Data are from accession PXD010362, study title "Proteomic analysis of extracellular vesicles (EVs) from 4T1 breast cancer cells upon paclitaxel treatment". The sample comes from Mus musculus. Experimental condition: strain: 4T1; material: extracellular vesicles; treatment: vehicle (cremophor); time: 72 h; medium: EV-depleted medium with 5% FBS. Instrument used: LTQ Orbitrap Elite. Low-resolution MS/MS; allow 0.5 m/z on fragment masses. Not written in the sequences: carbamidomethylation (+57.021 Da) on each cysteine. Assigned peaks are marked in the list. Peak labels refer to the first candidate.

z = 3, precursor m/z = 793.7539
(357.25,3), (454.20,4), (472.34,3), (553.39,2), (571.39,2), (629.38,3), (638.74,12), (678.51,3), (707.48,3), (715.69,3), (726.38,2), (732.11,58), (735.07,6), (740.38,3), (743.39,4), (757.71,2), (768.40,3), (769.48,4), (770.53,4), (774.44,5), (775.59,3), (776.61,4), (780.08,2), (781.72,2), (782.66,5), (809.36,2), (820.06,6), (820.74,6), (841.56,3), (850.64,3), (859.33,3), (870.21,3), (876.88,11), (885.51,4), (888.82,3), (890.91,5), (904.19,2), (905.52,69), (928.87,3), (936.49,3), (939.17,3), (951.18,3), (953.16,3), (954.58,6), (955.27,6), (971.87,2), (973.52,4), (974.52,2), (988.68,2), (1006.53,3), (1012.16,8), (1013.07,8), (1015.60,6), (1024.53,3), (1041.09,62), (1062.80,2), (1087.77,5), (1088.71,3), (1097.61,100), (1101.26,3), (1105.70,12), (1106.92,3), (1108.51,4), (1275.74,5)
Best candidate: unassigned
Neutral mass: 2378.240 Da